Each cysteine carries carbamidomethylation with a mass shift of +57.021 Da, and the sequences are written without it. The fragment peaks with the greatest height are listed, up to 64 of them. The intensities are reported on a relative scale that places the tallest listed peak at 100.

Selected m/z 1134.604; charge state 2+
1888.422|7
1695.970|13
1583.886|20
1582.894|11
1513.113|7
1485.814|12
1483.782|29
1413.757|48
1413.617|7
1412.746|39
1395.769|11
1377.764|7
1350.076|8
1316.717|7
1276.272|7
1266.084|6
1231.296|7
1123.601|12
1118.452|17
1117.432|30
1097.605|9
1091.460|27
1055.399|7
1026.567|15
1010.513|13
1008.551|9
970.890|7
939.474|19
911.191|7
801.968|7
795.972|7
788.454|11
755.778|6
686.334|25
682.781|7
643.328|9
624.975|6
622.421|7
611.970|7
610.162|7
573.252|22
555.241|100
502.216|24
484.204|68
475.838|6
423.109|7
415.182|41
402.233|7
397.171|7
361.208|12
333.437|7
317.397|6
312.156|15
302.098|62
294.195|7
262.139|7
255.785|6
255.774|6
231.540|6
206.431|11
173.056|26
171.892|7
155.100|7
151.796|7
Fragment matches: 262.139 y2; 361.208 y3; 788.454 y7; 1026.567 y9; 1097.605 y10; 1412.746 y13; 1483.782 y14; 1695.970 y16; 173.056 b1; 302.098 b2; 415.182 b3; 502.216 b4; 573.252 b5; 686.334 b6; 1008.551 y9-H2O; 397.171 b3-H2O; 484.204 b4-H2O; 555.241 b5-H2O; 1413.757 y13 isotope
What it could be:
* (carb)-EELSALVAPAFAHTSQVLVDK (highly likely)
Formula: C101H162N26O33
Monoisotopic mass: 2267.1798 Da
Intensity explained: 57%
Protein: Multifunctional protein CAD (CAD, P27708)
Residues: 572-592
Measured neutral mass: 2267.193 Da
Stretches of unproven order: P9-F11, H13-T14, S15-L18, D20-K21

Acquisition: Sampled organism(s): Homo sapiens. Conditions of this sample: clinical group: histologically normal; time: adult; material: monocytes; extract: basic reversed-phase peptide fractionation; method: basic reversed-phase fractionation, LTQ Orbitrap Elite; fraction: 17. Proteins were digested with trypsin. Fragmentation used: HCD.